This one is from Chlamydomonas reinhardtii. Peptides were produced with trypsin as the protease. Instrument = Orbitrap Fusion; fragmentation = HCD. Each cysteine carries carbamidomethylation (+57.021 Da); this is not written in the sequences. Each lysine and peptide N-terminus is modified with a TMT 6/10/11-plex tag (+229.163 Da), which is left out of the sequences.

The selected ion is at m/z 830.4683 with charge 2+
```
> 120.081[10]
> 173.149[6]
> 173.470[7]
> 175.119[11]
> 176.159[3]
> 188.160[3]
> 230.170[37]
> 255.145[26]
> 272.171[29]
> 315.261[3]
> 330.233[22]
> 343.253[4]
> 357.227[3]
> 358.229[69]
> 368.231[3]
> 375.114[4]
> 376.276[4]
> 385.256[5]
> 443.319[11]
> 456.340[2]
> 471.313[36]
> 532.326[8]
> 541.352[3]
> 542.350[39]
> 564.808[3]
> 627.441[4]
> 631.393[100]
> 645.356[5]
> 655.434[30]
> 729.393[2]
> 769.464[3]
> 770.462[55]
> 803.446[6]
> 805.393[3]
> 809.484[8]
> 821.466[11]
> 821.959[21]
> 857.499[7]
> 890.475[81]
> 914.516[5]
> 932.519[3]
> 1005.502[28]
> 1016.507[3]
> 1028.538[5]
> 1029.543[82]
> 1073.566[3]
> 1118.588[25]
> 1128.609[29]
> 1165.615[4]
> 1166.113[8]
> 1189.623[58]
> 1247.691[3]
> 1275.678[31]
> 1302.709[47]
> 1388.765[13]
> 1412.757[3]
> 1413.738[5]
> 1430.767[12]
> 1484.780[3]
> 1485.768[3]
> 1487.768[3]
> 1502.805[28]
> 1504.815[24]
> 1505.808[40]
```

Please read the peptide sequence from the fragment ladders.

Neutral mass 1658.922 Da (precursor m/z 830.4683, 2+).

y series (read from the C-terminus; start 19.018, water plus a proton):
y1 175.119: +156.101 = R
y2 272.171: +97.052 = P
y3 385.256: +113.085 = L/I
y4 532.326: +147.070 = F
y5 631.393: +99.067 = V
y7 803.446: +172.053 = a gap that could be D + G
y8 890.475: +87.029 = S
y9 1005.502: +115.027 = D
y10 1118.588: +113.086 = L/I
y11 1189.623: +71.035 = A
y12 1302.709: +113.086 = L/I
Last y ion to MH+: 357.22 = Q with the terminal +229.16

b series (read from the N-terminus; start 1.007, a proton):
b1 358.229: +357.222 = Q with the terminal +229.16
b2 471.313: +113.084 = L/I
b3 542.350: +71.037 = A
b4 655.434: +113.084 = L/I
b5 770.462: +115.028 = D
b6 857.499: +87.037 = S
b7 914.516: +57.017 = G
b8 1029.543: +115.027 = D
b9 1128.609: +99.066 = V
b10 1275.678: +147.069 = F
b11 1388.765: +113.087 = L/I
Between the last b ion and the whole peptide (MH+ - H2O): 253.15 = a gap that could be P + R

The peptide assignment is QIAIDSGDVFIPR, for which the calculated mass is 1658.919 Da. Note that the steps do not separate L from I.

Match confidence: almost certain
Assigned peaks: 120.081 = imm(F) | 175.119 = y1 | 230.170 = cleaved tag | 255.145 = y2-NH3 | 272.171 = y2 | 330.233 = a1 | 358.229 = b1 | 368.231 = y3-NH3 | 375.114 = DSGD internal | 385.256 = y3 | 443.319 = a2 | 471.313 = b2 | 532.326 = y4 | 542.350 = b3 | 627.441 = a4 | 631.393 = y5 | 655.434 = b4 | 729.393 = y6-NH3 | 770.462 = b5 | 803.446 = y7 | 821.466 = parent-H2O^2 | 821.959 = parent-NH3^2 | 857.499 = b6 | 890.475 = y8 | 914.516 = b7 | 1005.502 = y9 | 1029.543 = b8 | 1118.588 = y10 | 1128.609 = b9 | 1189.623 = y11 | 1247.691 = a10 | 1275.678 = b10 | 1302.709 = y12 | 1388.765 = b11